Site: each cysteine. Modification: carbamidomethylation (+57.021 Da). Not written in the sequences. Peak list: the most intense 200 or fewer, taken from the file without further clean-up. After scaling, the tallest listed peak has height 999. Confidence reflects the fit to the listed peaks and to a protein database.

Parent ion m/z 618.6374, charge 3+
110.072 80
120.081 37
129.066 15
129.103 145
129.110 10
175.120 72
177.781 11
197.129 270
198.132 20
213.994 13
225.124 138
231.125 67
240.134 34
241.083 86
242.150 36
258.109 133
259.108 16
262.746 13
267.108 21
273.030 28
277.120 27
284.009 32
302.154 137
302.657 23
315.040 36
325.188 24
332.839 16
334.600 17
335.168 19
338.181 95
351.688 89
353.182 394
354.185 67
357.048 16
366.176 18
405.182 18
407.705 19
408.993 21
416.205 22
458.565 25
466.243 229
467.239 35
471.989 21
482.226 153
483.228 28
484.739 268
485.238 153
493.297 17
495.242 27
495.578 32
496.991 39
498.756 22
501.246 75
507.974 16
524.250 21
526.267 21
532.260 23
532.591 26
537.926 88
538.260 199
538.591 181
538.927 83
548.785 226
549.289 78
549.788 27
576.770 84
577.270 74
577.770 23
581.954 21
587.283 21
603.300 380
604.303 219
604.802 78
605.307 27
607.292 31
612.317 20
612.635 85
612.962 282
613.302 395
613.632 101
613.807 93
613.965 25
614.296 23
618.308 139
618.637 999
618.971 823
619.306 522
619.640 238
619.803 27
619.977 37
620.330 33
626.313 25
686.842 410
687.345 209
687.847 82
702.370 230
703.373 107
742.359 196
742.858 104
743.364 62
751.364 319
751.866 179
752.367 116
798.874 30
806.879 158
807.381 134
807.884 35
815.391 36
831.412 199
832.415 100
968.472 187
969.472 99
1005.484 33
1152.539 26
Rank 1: [Gln->pyro-Glu]-QLQEFEKHEVHQYR 0.99
Modifications: cyclisation to pyroglutamate on the N-terminus; Elemental formula: C83H120N24O25; Error: +2.5 ppm; Bonds covered: 12 of 13; Species: Homo sapiens; Order not shown by the fragments: Q1-L2
Ions assigned: y1 +R (175.120); y2 +Y (338.181); y3 +Q (466.243); y4 +H (603.300); y4^2 (302.154); y5 +V (702.370); y5^2 (351.688); y6 +E (831.412); y6^2 (416.205); y7 +H (968.472); y7^2 (484.739); y8^2 +K (548.785); y9^2 +E (613.302); y10^2 +F (686.842); y11^2 +E (751.364); y11^3 (501.246); y12^2 +Q (815.391); b2 +[Gln->pyro-Glu]-QL (225.124); b3 +Q (353.182); b4 +E (482.226); b9 (1152.539); b9^2 (576.770); y11-H2O^2 (742.359); y12-NH3^2 (806.879); b3-H2O (335.168); b8-H2O (1005.484); a2 (197.129); a3 (325.188); precursor-H2O^3 (612.635); precursor-NH3^3 (612.962); precursor^3 (618.637); int. LQ (242.150); int. QE (258.109); int. EF-H2O (259.108); int. HE (267.108); int. EF (277.120); int. HEV (366.176); int. EKHE (524.250); imm H (110.072); imm F (120.081); a2+i (198.132); y4^2+i (302.657); b3+i (354.185); b4+i (483.228); y7^2+i (485.238); y8^2+i (549.289); y8^2+2i (549.788); b9^2+i (577.270); b9^2+2i (577.770); y4+i (604.303); y4+2i (605.307); y9^2+i (613.807); precursor^3+i (618.971); precursor^3+2i (619.306); precursor^3+3i (619.640); y10^2+i (687.345); y10^2+2i (687.847); y5+i (703.373); y11-H2O^2+i (742.858); y11-H2O^2+2i (743.364); y11^2+i (751.866); y11^2+2i (752.367); y12-NH3^2+i (807.381); y12-NH3^2+2i (807.884); y6+i (832.415); y7+i (969.472)

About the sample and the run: Taxonomy: Homo sapiens. The protease used was trypsin. Fragmented using HCD.